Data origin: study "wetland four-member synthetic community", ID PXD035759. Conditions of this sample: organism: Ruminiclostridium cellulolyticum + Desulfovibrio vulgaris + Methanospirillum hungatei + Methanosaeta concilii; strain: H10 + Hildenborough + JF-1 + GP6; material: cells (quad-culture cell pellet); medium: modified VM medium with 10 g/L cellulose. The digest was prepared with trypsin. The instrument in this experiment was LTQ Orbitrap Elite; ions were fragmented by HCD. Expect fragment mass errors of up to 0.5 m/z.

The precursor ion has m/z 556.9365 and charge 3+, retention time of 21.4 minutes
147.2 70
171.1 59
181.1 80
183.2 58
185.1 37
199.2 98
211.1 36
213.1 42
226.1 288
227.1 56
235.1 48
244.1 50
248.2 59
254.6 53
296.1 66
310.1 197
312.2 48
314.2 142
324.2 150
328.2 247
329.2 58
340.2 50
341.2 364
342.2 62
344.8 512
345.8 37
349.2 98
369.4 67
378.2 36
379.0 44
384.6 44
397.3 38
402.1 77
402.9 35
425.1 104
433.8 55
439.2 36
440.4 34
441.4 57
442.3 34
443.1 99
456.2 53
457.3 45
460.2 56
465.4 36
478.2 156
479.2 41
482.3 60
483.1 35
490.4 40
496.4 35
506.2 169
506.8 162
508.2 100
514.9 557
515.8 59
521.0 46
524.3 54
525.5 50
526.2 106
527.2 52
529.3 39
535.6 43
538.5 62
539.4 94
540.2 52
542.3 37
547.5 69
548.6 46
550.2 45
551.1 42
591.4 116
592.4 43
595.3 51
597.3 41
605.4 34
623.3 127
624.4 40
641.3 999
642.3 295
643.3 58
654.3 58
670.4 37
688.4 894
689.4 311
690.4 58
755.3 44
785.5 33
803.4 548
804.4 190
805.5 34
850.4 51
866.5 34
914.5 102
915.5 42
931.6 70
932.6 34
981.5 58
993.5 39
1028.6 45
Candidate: PTEPTDPQDPIETTK (prob. 99%)
Modifications: none; Elemental formula: C71H113N17O29; Precursor error: -0.8 ppm; Explained intensity: 60%; Backbone bonds with an ion: 13 of 14; From protein: Probable pectate lyase C (Ccel_2243, B8I4T1); Protein's organism: Ruminiclostridium cellulolyticum; Stretches of unproven order: P1-T2
Peaks accounted for: 147.2: y1 +K, 248.2: y2 +T, 349.2: y3 +T, 478.2: y4 +E, 591.4: y5 +I, 688.4: y6 +P, 344.8: y6++, 803.4: y7 +D, 931.6: y8 +Q, 1028.6: y9 +P, 514.9: y9++, 199.2: b2 +PT, 328.2: b3 +E, 425.1: b4 +P, 526.2: b5 +T, 641.3: b6 +D, 866.5: b8 +PQ, 981.5: b9 +D, 460.2: y4-H2O, 914.5: y8-NH3, 181.1: b2-H2O, 310.1: b3-H2O, 508.2: b5-H2O, 171.1: a2, 623.3: b6-H2O or y11++, 479.2: y4 13C, 592.4: y5 13C, 642.3: b6 13C, 689.4: y6 13C, 804.4: y7 13C, 915.5: y8-NH3 13C, 932.6: y8 13C